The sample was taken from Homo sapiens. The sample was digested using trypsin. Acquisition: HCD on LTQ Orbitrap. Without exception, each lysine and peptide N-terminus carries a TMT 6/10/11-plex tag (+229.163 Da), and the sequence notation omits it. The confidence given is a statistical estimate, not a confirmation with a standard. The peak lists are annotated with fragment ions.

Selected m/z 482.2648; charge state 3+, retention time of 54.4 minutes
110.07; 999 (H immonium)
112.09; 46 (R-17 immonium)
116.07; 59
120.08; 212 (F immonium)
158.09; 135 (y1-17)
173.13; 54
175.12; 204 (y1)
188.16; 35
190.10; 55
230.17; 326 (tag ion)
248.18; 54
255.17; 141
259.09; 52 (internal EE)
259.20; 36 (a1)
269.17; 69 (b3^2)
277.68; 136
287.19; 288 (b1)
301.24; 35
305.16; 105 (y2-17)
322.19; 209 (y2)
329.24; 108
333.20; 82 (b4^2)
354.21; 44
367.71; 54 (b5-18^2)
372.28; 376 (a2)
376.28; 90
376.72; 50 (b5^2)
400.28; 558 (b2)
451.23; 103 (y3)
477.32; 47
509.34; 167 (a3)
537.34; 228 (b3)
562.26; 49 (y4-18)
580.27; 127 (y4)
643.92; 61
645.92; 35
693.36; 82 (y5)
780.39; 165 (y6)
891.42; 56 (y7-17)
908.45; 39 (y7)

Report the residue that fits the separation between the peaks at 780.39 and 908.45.
A difference of 128.06 is observed; it matches glutamine (Q), residue mass 128.06.

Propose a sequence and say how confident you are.
#1 GLHQSIEEFR, probability 0.99

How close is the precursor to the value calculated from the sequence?
The computed m/z is 482.2630; the error is therefore +3.6 ppm.